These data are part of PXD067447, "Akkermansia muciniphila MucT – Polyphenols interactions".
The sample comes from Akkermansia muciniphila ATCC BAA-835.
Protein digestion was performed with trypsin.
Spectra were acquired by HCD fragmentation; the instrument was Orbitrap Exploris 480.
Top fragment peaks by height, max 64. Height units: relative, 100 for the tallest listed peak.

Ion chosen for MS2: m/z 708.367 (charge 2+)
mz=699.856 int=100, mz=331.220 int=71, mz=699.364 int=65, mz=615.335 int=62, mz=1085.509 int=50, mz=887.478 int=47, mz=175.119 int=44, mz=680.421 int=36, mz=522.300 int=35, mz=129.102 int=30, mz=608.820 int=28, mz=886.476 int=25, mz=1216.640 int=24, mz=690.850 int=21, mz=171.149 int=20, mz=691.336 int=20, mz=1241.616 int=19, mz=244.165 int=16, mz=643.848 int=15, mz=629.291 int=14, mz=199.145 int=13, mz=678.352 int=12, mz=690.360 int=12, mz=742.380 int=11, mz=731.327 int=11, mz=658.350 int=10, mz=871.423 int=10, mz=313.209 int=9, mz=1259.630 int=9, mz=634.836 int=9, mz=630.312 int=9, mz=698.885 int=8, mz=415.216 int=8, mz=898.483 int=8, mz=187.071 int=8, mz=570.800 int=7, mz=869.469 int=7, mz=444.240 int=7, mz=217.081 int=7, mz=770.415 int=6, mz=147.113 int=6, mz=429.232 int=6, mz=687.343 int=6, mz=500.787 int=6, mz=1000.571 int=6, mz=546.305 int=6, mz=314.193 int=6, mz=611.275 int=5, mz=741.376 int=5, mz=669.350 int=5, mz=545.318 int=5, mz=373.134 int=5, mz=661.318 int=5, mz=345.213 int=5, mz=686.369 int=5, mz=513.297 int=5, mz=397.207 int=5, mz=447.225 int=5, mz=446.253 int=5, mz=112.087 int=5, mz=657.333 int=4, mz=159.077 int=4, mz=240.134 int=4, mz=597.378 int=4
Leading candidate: GEGEKQIEVDRR (high, 99%)
Calculated monoisotopic mass: 1414.7165 Da
Share of listed intensity explained: 53%
Protein match: GTPase HflX (hflX, B2UPE7)
Position in protein: 168-179
Organism: Akkermansia muciniphila
Stretches of unproven order: G1-E2, G3-E4, K5-Q6
Matched peaks:
y1 175.119
y2 331.220
y3 446.253
y4 545.318
y8^2 522.300
y10^2 615.335
b2 187.071
b4 373.134
b6 629.291
b7 742.380
b8 871.423
b10 1085.509
b11 1241.616
y2-H2O 313.209
y2-NH3 314.193
y5-NH3 657.333
y6-NH3 770.415
y7-NH3 898.483
y8-H2O^2 513.297
b6-H2O 611.275
a2 159.077
prec-H2O^2 699.364
prec-NH3^2 699.856
R-NH3 immonium 112.087